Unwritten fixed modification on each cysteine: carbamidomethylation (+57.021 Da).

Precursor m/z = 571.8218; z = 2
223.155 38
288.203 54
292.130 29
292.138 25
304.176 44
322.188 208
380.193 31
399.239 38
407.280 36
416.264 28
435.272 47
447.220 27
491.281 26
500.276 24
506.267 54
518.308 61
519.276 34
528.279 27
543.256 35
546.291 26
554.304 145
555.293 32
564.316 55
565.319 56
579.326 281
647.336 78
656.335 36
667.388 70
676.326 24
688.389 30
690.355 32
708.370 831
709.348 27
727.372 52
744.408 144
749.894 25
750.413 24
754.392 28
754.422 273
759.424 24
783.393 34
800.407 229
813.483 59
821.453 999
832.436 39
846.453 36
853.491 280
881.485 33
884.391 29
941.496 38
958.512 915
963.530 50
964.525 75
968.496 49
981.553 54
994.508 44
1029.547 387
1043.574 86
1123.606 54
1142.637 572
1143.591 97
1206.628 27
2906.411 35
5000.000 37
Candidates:
  LAHLEYIQR 0.98
Elemental formula: C52H83N15O14; Calculated mass: 1141.6244 Da; Error: +4.1 ppm; Intensity explained: 62%; Bonds covered: 6 of 8; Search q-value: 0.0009; Precursor neutral mass: 1141.629 Da
Peaks accounted for: 304.176 b3-H2O; 322.188 b3; 380.193 internal-HLE; 399.239 y3-NH3; 407.280 a4; 416.264 y3; 435.272 b4; 543.256 internal-HLEY; 564.316 b5; 579.326 y4; 690.355 y5-H2O; 708.370 y5; 727.372 b6; 821.453 y6; 958.512 y7; 1029.547 y8; 1142.637 prec
Further peaks fit a co-eluting peptide: YQVSIHEIR/2 at m/z 572.81, with 288.203 y2; 292.130 b2; 554.304 y4; 667.388 y5; 754.422 y6; 853.491 y7; 981.553 y8

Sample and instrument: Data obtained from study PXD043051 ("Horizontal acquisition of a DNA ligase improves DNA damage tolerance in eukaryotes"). Species: Adineta vaga. Sample details: material: whole animal soluble protein extract. Proteolysis: trypsin. The instrument used was timsTOF Pro.